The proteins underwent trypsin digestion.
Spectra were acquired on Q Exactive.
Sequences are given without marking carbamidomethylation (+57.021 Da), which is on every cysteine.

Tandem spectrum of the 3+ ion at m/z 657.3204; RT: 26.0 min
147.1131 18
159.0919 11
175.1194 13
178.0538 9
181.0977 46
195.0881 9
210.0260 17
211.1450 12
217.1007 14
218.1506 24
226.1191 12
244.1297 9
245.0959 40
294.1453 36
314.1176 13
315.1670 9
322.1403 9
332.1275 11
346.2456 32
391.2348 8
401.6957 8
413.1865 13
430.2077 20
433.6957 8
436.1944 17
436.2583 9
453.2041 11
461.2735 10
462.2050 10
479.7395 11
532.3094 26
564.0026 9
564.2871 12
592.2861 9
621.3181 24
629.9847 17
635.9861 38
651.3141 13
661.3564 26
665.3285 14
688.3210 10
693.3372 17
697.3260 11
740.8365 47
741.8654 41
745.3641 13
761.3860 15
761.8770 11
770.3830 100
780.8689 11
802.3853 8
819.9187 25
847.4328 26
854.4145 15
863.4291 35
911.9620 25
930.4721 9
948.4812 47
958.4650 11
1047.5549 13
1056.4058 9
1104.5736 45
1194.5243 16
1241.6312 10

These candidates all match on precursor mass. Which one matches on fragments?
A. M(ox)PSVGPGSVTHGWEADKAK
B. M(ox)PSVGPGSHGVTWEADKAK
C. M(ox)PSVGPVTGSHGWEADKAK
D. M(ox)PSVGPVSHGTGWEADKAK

B.

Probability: 99%
Fragment assignments: y15^2 = 770.3830, y8 = 948.4812, b2-CH4SO = 181.0977, y10 = 1104.5736, y14^2 = 741.8654, b2 = 245.0959, prec-CH4SO^3 = 635.9861, y17^2 = 863.4291, y3 = 346.2456, y5 = 532.3094, y7 = 847.4328, y6 = 661.3564, y16^2 = 819.9187, y18^2 = 911.9620, y2 = 218.1506, y11^2 = 621.3181, y1 = 147.1131, internal PGSHG = 436.1944, b8-CH4SO = 665.3285, a2 = 217.1007, y9 = 1047.5549, b4-H2O = 413.1865, prec-H2O^3 = 651.3141, b3-H2O = 314.1176, immonium W = 159.0919, b10-H2O^2 = 453.2041, y15-NH3^2 = 761.8770, b3 = 332.1275, y4 = 461.2735, y11 = 1241.6312, b10^2 = 462.2050, internal DK = 244.1297, internal HG = 195.0881, internal ADK = 315.1670, y8-H2O = 930.4721, b9-CH4SO = 802.3853, b9^2 = 433.6957